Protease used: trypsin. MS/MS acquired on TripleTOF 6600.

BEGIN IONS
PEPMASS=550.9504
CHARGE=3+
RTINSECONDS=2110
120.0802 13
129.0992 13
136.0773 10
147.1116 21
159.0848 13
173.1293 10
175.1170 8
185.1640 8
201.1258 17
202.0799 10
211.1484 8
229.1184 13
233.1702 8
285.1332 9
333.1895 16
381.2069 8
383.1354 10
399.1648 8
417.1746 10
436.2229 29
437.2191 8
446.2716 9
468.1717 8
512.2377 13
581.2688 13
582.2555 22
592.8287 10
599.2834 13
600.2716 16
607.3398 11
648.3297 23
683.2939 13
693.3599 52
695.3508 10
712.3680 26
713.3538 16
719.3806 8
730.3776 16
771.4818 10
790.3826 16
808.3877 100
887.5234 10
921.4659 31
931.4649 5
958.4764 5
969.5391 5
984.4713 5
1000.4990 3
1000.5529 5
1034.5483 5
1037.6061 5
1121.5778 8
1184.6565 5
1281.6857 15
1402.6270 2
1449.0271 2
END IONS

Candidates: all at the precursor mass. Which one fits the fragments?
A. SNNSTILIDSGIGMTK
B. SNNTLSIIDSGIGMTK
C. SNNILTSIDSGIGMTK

SNNTLSIIDSGIGMTK, candidate B. Count of matched b and y ions: 9 for A, 11 for B and 8 for C.

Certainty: very strong, 99%
Assignments: 808.39 [y8+] | 693.36 [y7+] | 921.47 [y9+] | 436.22 [y4+] | 712.37 [b7-H2O+] | 147.11 [y1+] | 730.38 [b7+] | 713.35 [b7-NH3+] | 600.27 [b6-NH3+] | 790.38 [y8-H2O+] | 599.28 [b6-H2O+] | 229.12 [internal ID] | 512.24 [b5-H2O+] | 202.08 [b2+] | 417.17 [b4+] | 399.16 [b4-H2O+] | 1121.58 [y11+] | 958.48 [b9+] | 1034.55 [y10+]